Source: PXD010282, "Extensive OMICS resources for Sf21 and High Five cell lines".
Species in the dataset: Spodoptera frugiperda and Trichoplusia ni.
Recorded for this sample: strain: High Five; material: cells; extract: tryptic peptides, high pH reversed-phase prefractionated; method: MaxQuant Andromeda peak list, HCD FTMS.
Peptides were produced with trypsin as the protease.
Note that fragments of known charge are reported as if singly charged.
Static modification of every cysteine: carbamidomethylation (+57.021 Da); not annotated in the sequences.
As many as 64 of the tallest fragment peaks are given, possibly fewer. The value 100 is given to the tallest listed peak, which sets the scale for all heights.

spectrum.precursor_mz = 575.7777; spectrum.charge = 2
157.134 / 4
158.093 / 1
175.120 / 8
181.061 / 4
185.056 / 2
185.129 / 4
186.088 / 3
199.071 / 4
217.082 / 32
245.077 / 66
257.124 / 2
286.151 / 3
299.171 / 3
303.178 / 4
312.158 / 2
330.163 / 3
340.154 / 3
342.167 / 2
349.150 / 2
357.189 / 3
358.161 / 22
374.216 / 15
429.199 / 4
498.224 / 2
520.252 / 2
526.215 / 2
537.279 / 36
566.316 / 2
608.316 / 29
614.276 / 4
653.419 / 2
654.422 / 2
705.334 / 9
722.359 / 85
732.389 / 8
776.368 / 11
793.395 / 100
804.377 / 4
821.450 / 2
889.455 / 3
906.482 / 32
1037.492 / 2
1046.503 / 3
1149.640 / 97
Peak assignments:
int(LA-CO): 157.134
y1-NH3: 158.093
y1: 175.120
int(LA): 185.129
int(AN): 186.088
a2: 217.082
b2: 245.077
int(ANA): 257.124
y2-NH3: 286.151
int(LAN): 299.171
y2: 303.178
a3: 330.163
b3-H2O: 340.154
int(NAY): 349.150
y3-NH3: 357.189
b3: 358.161
y3: 374.216
b4: 429.199
y4-NH3: 520.252
b5-NH3: 526.215
y4: 537.279
y5: 608.316
b6: 614.276
y6-NH3: 705.334
y6: 722.359
y7-NH3: 776.368
y7: 793.395
y8-NH3: 889.455
y8: 906.482
ID: DELANAYAQR (0.99)
Molecular formula: C48H75N15O18 | Mass error: -0.5 ppm | Share of listed intensity explained: 78% | Bond coverage: 8 of 9 | Protein: protein-tyrosine-phosphatase (LOC113497970, A0A7E5VZB1) | Position in protein: 856-865 | Taxon: Trichoplusia ni | Neutral mass: 1149.541 Da | Order not shown by the fragments: D1-E2